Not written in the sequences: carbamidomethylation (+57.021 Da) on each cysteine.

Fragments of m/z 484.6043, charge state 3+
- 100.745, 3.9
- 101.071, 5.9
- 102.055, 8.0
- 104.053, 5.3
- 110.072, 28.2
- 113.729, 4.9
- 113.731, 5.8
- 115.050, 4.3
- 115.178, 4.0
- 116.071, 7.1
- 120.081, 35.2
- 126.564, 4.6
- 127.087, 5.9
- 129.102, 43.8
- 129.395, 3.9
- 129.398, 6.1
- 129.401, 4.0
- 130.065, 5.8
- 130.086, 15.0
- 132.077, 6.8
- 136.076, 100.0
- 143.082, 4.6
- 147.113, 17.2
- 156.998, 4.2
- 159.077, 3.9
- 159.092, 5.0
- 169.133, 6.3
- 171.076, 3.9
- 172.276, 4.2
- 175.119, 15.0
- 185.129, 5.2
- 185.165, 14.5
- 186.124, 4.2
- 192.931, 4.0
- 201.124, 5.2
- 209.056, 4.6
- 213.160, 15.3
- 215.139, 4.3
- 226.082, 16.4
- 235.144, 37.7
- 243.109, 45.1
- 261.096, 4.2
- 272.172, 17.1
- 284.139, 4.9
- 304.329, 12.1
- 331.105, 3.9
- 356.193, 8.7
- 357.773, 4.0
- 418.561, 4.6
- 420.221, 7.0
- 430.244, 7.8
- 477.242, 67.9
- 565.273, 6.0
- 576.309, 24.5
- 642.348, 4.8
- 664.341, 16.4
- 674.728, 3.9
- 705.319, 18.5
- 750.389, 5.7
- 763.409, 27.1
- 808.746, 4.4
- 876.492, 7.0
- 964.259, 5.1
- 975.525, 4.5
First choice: GQIHEVVLVGGSTR
Conf.: 0.99
Chemical formula: C62H106N20O20
Precursor error: +1.3 ppm
Explained intensity: 27%
Observed mass: 1450.791 Da
Stretches of unproven order: G1-E5, G11-T13
Annotated peaks:
imm. Q 101.07
imm. E 102.06
imm. H 110.07
y1 175.12
y4 420.22
y5 477.24
b5 565.27
y6 576.31
b6 664.34
b7 763.41
b8 876.49

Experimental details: The proteins underwent trypsin digestion. The instrument was Q Exactive.